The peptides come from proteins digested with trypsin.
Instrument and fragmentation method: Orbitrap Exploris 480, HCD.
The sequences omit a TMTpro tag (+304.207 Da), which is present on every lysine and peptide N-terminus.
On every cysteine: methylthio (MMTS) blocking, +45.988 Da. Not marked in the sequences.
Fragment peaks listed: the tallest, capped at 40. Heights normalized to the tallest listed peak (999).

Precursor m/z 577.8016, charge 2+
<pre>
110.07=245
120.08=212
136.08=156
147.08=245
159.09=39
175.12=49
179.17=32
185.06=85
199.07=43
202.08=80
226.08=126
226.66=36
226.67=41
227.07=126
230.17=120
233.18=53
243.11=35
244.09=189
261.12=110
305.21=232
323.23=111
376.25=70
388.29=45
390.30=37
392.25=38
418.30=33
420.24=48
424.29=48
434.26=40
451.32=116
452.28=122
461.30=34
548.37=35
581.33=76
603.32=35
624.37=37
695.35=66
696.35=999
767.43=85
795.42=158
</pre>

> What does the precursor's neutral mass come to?
In daltons, 1153.589, from (m/z − 1.00728) × 2.

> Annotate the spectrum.
147.08: y1 +Q
261.12: y2 +N
452.28: b1 +F
581.33: b2 +E
696.35: b3 +D
795.42: b4 +V
243.11: y2-H2O
244.09: y2-NH3
424.29: a1
767.43: a4
120.08: F immonium
305.21: whole tag

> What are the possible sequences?
FEDVVNQ (confidence 99%)

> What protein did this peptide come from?
Nucleolysin TIAR (TIAL1, Q01085), residues 193 to 199.